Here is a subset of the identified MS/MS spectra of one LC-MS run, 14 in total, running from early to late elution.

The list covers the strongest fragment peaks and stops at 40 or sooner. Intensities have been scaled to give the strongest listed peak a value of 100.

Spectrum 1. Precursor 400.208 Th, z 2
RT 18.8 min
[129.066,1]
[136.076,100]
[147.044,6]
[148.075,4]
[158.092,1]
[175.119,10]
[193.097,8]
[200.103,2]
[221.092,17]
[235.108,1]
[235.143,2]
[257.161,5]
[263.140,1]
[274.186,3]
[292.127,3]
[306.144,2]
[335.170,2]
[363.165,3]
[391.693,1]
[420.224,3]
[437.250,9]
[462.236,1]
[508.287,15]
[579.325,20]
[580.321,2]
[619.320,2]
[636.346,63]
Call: YGAAYVR
Match confidence: confident
Chemical formula: C37H54N10O10
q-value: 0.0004
Taxon: Olea europaea
Fragment matches: {"175.119": "y1+", "274.186": "y2+", "437.250": "y3+", "508.287": "y4+", "579.325": "y5+", "636.346": "y6+", "221.092": "b2+", "292.127": "b3+", "363.165": "b4+", "158.092": "y1-NH3+", "257.161": "y2-NH3+", "420.224": "y3-NH3+", "619.320": "y6-NH3+", "193.097": "a2+", "335.170": "a4+", "391.693": "prec-NH3++", "129.066": "GA internal", "200.103": "GAA internal", "235.108": "AY internal", "235.143": "YV-CO internal", "263.140": "YV internal", "306.144": "AAY internal", "136.076": "imm(Y)"}

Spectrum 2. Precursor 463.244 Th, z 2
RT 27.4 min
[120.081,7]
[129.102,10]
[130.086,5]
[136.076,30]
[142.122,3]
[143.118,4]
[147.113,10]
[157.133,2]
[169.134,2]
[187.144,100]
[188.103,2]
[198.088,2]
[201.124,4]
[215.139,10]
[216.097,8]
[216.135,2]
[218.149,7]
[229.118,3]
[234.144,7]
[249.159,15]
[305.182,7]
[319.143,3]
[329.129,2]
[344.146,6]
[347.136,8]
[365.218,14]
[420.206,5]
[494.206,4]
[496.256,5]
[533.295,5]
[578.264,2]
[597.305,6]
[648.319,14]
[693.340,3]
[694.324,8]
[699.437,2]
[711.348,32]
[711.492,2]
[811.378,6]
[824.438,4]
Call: TLNTMFAK
Match confidence: confident
Chemical formula: C41H68N10O12S
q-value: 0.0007
Taxon: Olea europaea
Fragment matches: {"147.113": "y1+", "218.149": "y2+", "365.218": "y3+", "496.256": "y4+", "597.305": "y5+", "711.348": "y6+", "824.438": "y7+", "215.139": "b2+", "129.102": "y1-H2O+", "130.086": "y1-NH3+", "201.124": "y2-NH3+", "693.340": "y6-H2O+", "694.324": "y6-NH3+", "187.144": "a2+", "188.103": "NT-CO internal", "198.088": "NT-H2O internal", "216.097": "NT internal", "329.129": "NTM-H2O internal", "347.136": "NTM internal", "494.206": "NTMF internal", "120.081": "imm(F)"}
Probably co-isolated: LYDLDASK (2+), giving y2+ 234.144, y3+ 305.182, y4+ 420.206, y5+ 533.295, y6+ 648.319, y7+ 811.378

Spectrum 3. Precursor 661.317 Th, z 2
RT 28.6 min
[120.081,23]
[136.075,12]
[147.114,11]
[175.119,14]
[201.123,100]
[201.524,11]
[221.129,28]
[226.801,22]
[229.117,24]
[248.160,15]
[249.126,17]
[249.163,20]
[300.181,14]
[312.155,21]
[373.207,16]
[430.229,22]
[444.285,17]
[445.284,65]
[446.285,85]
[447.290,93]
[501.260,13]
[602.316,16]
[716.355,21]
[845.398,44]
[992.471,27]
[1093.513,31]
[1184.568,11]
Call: DITFENTAGPEK
Match confidence: confident
Chemical formula: C57H88N14O22
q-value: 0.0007
Fragment matches: {"147.114": "y1+", "373.207": "y3+", "430.229": "y4+", "501.260": "y5+", "602.316": "y6+", "716.355": "y7+", "845.398": "y8+", "992.471": "y9+", "1093.513": "y10+", "229.117": "b2+", "312.155": "b3-H2O+", "201.123": "a2+", "120.081": "imm(F)"}

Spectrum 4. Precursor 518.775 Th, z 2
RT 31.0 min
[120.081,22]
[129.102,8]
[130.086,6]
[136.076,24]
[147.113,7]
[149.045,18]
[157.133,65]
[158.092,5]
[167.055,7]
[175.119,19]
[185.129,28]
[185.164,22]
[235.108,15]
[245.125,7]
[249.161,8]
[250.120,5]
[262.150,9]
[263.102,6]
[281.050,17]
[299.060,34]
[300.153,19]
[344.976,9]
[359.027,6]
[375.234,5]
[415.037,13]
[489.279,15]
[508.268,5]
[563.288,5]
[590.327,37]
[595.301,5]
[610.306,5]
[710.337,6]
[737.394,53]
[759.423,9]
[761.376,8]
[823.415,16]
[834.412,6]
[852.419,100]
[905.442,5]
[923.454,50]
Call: LADFTNLSR
Match confidence: confident
Chemical formula: C45H73N13O15
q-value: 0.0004
Taxon: Olea europaea
Fragment matches: {"175.119": "y1+", "262.150": "y2+", "375.234": "y3+", "489.279": "y4+", "590.327": "y5+", "737.394": "y6+", "852.419": "y7+", "923.454": "y8+", "185.129": "b2+", "300.153": "b3+", "158.092": "y1-NH3+", "245.125": "y2-NH3+", "834.412": "y7-H2O+", "905.442": "y8-H2O+", "157.133": "a2+", "235.108": "DF-CO internal", "263.102": "DF internal", "120.081": "imm(F)"}

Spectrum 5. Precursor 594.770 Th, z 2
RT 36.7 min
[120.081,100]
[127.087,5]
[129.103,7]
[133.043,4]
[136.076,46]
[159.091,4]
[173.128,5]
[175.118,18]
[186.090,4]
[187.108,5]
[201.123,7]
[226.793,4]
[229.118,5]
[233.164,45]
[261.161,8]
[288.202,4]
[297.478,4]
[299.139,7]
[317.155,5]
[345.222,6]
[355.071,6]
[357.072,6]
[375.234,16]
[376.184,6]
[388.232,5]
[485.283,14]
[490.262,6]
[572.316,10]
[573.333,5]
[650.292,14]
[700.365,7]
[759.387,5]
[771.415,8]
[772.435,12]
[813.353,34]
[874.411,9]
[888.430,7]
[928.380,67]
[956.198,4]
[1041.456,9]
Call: FLDYC(cam)DSLR
Match confidence: confident
Chemical formula: C52H77N13O17S
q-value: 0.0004
Fragment matches: {"175.118": "y1+", "288.202": "y2+", "375.234": "y3+", "490.262": "y4+", "650.292": "y5+", "813.353": "y6+", "928.380": "y7+", "1041.456": "y8+", "261.161": "b2+", "376.184": "b3+", "233.164": "a2+", "173.128": "SL-CO internal", "201.123": "SL internal", "229.118": "LD internal", "120.081": "imm(F)", "133.043": "imm(C(cam))", "136.076": "imm(Y)"}

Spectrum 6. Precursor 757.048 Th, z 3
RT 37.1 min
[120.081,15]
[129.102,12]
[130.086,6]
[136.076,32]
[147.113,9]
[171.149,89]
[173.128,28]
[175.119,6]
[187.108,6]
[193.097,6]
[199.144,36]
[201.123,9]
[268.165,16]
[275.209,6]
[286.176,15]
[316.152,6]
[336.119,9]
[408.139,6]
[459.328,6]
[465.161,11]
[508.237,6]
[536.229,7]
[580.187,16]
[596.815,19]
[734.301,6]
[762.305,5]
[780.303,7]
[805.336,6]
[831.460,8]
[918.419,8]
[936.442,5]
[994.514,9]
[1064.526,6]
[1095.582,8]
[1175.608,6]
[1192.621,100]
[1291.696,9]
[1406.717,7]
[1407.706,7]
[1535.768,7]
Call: VVSIDGYEDVPTYNEEALKK
Match confidence: confident
Chemical formula: C101H157N23O36
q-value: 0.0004
Taxon: Olea europaea
Fragment matches: {"147.113": "y1+", "275.209": "y2+", "459.328": "y4+", "831.460": "y7+", "994.514": "y8+", "1192.621": "y10+", "596.815": "y10++", "1291.696": "y11+", "1406.717": "y12+", "1535.768": "y13+", "199.144": "b2+", "286.176": "b3+", "129.102": "y1-H2O+", "130.086": "y1-NH3+", "268.165": "b3-H2O+", "171.149": "a2+", "173.128": "SI-CO internal", "187.108": "VS internal", "201.123": "SI internal", "316.152": "SID internal", "336.119": "DGY internal", "408.139": "YED internal", "465.161": "DGYE internal", "734.301": "PTYNEE internal", "136.076": "imm(Y)"}

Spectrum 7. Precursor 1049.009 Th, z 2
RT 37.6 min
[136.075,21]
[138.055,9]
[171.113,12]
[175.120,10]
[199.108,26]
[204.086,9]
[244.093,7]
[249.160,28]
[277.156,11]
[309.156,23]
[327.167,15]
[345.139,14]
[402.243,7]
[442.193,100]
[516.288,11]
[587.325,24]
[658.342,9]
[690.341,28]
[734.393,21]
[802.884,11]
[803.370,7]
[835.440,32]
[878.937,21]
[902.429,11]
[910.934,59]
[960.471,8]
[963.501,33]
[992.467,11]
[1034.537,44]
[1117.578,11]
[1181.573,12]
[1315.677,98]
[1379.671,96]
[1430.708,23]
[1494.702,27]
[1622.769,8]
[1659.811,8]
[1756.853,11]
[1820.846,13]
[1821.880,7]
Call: LYPTQDPTM(ox)AQTFANNLR
Match confidence: confident
Chemical formula: C91H141N25O30S
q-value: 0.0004
Taxon: Olea europaea
Fragment matches: {"175.120": "y1+", "402.243": "y3+", "516.288": "y4+", "587.325": "y5+", "734.393": "y6+", "835.440": "y7+", "963.501": "y8+", "1034.537": "y9+", "1181.573": "y10+", "1379.671": "y12+", "690.341": "y12++", "1494.702": "y13+", "1622.769": "y14+", "1820.846": "y16+", "910.934": "y16++", "992.467": "y17++", "277.156": "b2+", "1117.578": "y10-CH4SO+", "1315.677": "y12-CH4SO+", "658.342": "y12-CH4SO++", "1430.708": "y13-CH4SO+", "802.884": "y14-H2O++", "803.370": "y14-NH3++", "1659.811": "y15-CH4SO+", "1756.853": "y16-CH4SO+", "878.937": "y16-CH4SO++", "902.429": "y16-NH3++", "960.471": "y17-CH4SO++", "249.160": "a2+", "171.113": "PT-CO internal", "199.108": "PT internal", "244.093": "QD internal", "309.156": "PTQ-H2O internal", "327.167": "PTQ internal", "345.139": "TQD internal", "442.193": "PTQD internal", "136.075": "imm(Y)"}

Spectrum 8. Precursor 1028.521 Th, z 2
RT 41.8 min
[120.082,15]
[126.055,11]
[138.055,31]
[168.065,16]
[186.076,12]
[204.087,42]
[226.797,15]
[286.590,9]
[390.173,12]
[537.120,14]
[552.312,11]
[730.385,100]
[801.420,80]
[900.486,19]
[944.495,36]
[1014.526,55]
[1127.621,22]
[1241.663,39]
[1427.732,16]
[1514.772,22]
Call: LDQGQSWNINVAPGTTQAR
Match confidence: probable
Chemical formula: C87H138N28O30
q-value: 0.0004
Taxon: Olea europaea
Fragment matches: {"730.385": "y7+", "801.420": "y8+", "900.486": "y9+", "1014.526": "y10+", "1127.621": "y11+", "1241.663": "y12+", "1427.732": "y13+", "1514.772": "y14+"}

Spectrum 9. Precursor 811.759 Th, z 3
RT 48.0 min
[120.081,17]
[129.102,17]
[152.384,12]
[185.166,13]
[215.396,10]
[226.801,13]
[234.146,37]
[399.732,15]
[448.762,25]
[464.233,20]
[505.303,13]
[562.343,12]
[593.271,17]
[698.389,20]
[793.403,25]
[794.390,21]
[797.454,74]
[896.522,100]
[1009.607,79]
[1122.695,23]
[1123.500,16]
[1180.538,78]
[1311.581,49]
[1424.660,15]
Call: KVAAAADAVVLIMGSDQSIETESK
Match confidence: probable
Chemical formula: C103H177N27O38S
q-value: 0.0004
Taxon: Olea europaea
Fragment matches: {"234.146": "y2+", "464.233": "y4+", "593.271": "y5+", "793.403": "y7+", "1123.500": "y10+", "1180.538": "y11+", "1311.581": "y12+", "1424.660": "y13+", "698.389": "b8+", "797.454": "b9+", "896.522": "b10+", "448.762": "b10++", "1009.607": "b11+", "505.303": "b11++", "1122.695": "b12+", "129.102": "y1-H2O+"}

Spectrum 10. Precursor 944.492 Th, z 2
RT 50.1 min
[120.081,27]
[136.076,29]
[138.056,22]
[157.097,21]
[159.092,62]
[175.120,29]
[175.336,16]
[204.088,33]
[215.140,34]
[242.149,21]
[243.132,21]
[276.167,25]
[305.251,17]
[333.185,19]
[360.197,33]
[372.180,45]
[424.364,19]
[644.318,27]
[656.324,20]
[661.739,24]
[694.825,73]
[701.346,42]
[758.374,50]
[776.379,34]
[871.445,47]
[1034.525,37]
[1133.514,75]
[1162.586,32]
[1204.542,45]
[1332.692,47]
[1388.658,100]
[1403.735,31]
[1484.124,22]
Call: ELELAGIQYLGGPVDGEK
Match confidence: confident
Chemical formula: C84H134N20O29
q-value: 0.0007
Taxon: Olea europaea
Fragment matches: {"333.185": "y3+", "701.346": "y7+", "758.374": "y8+", "871.445": "y9+", "1034.525": "y10+", "1162.586": "y11+", "1332.692": "y13+", "1403.735": "y14+", "243.132": "b2+", "372.180": "b3+", "215.140": "a2+", "136.076": "imm(Y)"}

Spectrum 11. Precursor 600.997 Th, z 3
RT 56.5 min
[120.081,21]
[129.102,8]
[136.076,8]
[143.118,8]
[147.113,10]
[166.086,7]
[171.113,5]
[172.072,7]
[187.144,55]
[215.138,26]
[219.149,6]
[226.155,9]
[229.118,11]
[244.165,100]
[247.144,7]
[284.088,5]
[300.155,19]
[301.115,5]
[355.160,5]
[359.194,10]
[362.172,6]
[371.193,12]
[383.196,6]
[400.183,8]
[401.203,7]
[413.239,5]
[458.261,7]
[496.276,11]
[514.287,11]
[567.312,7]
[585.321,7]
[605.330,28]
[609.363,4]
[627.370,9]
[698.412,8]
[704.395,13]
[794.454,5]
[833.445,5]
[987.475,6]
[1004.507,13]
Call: TLIDAIAVGNEVFVDPK
Match confidence: confident
Chemical formula: C82H133N19O26
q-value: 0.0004
Fragment matches: {"147.113": "y1+", "244.165": "y2+", "359.194": "y3+", "458.261": "y4+", "605.330": "y5+", "704.395": "y6+", "833.445": "y7+", "1004.507": "y9+", "567.312": "y16+++", "215.138": "b2+", "514.287": "b5+", "627.370": "b6+", "698.412": "b7+", "129.102": "y1-H2O+", "226.155": "y2-H2O+", "987.475": "y9-NH3+", "496.276": "b5-H2O+", "609.363": "b6-H2O+", "187.144": "a2+", "143.118": "AV-CO internal", "171.113": "AV internal", "172.072": "GN internal", "219.149": "VF-CO internal", "229.118": "ID internal", "247.144": "VF internal", "300.155": "IDA internal", "301.115": "GNE internal", "362.172": "FVD internal", "371.193": "DAIA internal", "400.183": "VGNE internal", "413.239": "LIDA internal", "120.081": "imm(F)"}

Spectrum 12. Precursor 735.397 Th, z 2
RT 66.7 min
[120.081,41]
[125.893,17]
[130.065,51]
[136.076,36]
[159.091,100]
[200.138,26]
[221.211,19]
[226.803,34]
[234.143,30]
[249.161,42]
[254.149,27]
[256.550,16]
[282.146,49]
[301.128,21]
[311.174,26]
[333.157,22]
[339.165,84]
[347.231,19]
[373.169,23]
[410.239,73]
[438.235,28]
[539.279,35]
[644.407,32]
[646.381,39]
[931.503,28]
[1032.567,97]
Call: (pyro)-QGLGVTDAVLDALSK
Match confidence: confident
Chemical formula: C64H108N16O23
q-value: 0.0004
Taxon: Olea europaea
Fragment matches: {"234.143": "y2+", "347.231": "y3+", "646.381": "y6+", "931.503": "y9+", "1032.567": "y10+", "282.146": "b3+", "339.165": "b4+", "438.235": "b5+", "539.279": "b6+", "254.149": "a3+", "311.174": "a4+", "410.239": "a5+", "373.169": "GVTD internal"}

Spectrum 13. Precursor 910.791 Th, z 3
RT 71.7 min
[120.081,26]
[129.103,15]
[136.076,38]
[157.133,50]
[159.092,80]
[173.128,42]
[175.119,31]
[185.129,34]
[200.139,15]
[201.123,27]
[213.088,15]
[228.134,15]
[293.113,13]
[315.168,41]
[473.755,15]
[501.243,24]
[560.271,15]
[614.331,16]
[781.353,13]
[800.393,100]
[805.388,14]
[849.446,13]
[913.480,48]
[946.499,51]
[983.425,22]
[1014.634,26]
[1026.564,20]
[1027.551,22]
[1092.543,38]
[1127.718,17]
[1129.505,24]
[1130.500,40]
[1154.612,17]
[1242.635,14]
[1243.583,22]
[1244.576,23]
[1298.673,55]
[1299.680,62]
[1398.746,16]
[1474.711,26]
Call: SINIDMATETAWVGSGALLGELYYR
Match confidence: probable
Chemical formula: C122H188N30O39S
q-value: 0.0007
Taxon: Olea europaea
Fragment matches: {"175.119": "y1+", "501.243": "y3+", "614.331": "y4+", "800.393": "y6+", "913.480": "y7+", "1026.564": "y8+", "1154.612": "y10+", "1298.673": "y12+", "201.123": "b2+", "315.168": "b3+", "1129.505": "b11-H2O+", "1130.500": "b11-NH3+", "173.128": "a2+", "157.133": "AL-CO internal", "185.129": "AL internal", "200.139": "IN-CO internal", "228.134": "IN internal", "136.076": "imm(Y)", "159.092": "imm(W)", "1299.680": "y12+ M+1"}

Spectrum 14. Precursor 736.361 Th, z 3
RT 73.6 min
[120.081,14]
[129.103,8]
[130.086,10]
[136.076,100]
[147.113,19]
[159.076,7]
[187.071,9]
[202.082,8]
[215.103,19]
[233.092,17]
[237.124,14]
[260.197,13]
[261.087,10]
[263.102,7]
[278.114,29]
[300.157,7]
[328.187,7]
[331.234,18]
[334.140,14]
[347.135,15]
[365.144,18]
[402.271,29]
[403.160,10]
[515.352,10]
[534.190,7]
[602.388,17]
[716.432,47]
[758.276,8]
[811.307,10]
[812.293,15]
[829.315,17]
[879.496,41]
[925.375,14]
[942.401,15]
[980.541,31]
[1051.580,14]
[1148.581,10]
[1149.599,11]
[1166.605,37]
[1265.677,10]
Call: YNSMFDALVDATYNSIAALK
Match confidence: confident
Chemical formula: C99H151N23O32S
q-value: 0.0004
Taxon: Olea europaea
Fragment matches: {"147.113": "y1+", "260.197": "y2+", "331.234": "y3+", "402.271": "y4+", "515.352": "y5+", "602.388": "y6+", "716.432": "y7+", "879.496": "y8+", "980.541": "y9+", "1051.580": "y10+", "1166.605": "y11+", "1265.677": "y12+", "278.114": "b2+", "365.144": "b3+", "758.276": "b6+", "829.315": "b7+", "942.401": "b8+", "129.103": "y1-H2O+", "130.086": "y1-NH3+", "261.087": "b2-NH3+", "347.135": "b3-H2O+", "811.307": "b7-H2O+", "812.293": "b7-NH3+", "925.375": "b8-NH3+", "159.076": "DA-CO internal", "187.071": "DA internal", "202.082": "NS internal", "215.103": "VD internal", "263.102": "FD internal", "300.157": "DAL internal", "328.187": "LVD internal", "334.140": "FDA internal", "120.081": "imm(F)", "136.076": "imm(Y)"}

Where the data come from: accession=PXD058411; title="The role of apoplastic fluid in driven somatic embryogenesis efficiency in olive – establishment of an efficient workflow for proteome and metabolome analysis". The sample was taken from Olea europaea subsp. europaea. Sample details: strain: cultivar Galega vulgar, embryogenic line; material: conditioned culture medium (secretome). The protease here was trypsin. The spectra were recorded on Orbitrap Exploris 240.